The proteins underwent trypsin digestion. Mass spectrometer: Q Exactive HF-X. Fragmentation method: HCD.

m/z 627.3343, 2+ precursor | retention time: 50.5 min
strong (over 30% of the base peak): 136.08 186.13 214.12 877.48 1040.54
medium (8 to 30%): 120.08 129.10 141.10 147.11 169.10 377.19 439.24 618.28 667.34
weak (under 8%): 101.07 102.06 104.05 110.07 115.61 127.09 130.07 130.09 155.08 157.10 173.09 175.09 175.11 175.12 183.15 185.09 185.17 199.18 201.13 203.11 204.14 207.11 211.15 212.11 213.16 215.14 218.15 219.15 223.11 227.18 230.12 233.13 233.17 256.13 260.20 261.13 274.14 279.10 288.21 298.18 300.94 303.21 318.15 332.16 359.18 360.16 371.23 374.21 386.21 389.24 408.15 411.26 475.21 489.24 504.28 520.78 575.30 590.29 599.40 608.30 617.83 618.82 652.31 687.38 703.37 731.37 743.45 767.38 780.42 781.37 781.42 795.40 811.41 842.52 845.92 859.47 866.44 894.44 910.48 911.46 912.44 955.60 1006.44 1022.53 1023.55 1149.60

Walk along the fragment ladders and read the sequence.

Precursor record: m/z 627.3343 | charge 2+ | neutral mass 1252.654 Da.

The y series goes from the C-terminus, and its starting value is water plus a proton (19.018):
y1 147.11: +128.09 = K
y2 260.20: +113.09 = L/I
y3 389.24: +129.04 = E
y4 504.28: +115.04 = D
y5 667.34: +163.06 = Y
y6 780.42: +113.08 = L/I
y7 877.48: +97.06 = P
y8 1040.54: +163.06 = Y
Subtract the last y ion from the whole peptide (MH+): 213.12 = a gap, perhaps G + R, or N + V

b ions: N-terminus first, starting mass one proton (1.007):
b2 214.12: +213.11 = a gap, perhaps G + R, or N + V
b3 377.19: +163.07 = Y

So far the sequence reads <gap 213.11>YPLYDELK, with masses in place of the unread parts. Mass does not tell L from I, so L stands for either.

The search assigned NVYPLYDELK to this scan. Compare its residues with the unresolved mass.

NV accounts for the 213.11 gap (calc. 213.111).
Its calculated mass is 1252.634 Da, and the precursor gives 1252.654.

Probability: 99%
Peak annotations: [(102.06, "E immonium"), (129.10, "y1-H2O"), (130.09, "y1-NH3"), (136.08, "Y immonium"), (147.11, "y1"), (183.15, "int(PL-CO)"), (186.13, "a2"), (211.15, "int(PL)"), (214.12, "b2"), (233.13, "int(YP-CO)"), (260.20, "y2"), (261.13, "int(YP)"), (279.10, "int(YD)"), (359.18, "b3-H2O"), (360.16, "b3-NH3"), (371.23, "y3-H2O"), (374.21, "int(YPL)"), (377.19, "b3"), (389.24, "y3"), (408.15, "int(YDE)"), (439.24, "y7^2"), (489.24, "int(PLYD)"), (504.28, "y4"), (520.78, "y8^2"), (618.82, "precursor-NH3^2"), (667.34, "y5"), (731.37, "int(PLYDEL)"), (780.42, "y6"), (859.47, "y7-H2O"), (877.48, "y7"), (1022.53, "y8-H2O"), (1040.54, "y8")]